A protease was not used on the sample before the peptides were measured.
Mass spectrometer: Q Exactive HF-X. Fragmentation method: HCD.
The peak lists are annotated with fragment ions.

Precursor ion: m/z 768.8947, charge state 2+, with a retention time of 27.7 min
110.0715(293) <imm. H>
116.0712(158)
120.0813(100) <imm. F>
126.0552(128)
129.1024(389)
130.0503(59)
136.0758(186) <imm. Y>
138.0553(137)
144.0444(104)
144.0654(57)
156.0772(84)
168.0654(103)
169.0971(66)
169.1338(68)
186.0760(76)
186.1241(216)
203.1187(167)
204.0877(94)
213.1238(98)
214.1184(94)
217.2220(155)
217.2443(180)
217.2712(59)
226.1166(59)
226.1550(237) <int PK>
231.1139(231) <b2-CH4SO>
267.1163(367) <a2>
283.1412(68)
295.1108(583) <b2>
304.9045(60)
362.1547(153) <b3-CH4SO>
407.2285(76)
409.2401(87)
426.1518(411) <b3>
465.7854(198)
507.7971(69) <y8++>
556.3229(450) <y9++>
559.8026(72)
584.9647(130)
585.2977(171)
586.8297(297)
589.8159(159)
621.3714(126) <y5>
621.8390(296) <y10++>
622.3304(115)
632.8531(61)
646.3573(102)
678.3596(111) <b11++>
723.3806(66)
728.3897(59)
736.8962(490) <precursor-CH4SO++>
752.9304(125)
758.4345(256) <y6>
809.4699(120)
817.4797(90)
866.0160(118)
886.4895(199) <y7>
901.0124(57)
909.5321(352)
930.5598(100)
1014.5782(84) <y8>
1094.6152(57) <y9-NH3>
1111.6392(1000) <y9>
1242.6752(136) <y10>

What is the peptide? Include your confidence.
M[Oxidation]FMPKQHRVAIY
ID confidence: 99%

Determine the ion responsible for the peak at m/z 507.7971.
m/z 507.7971 is identified as y8++, representing the last 8 residues (KQHRVAIY), charge 2+.

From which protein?
Plectin/eS10 N-terminal domain-containing protein (HERILL_LOCUS12214, A0A7R8V050), residues 1 to 12.

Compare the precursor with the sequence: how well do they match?
Calc. m/z 768.8943, error +0.5 ppm.

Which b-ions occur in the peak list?
b2, b3 and b11.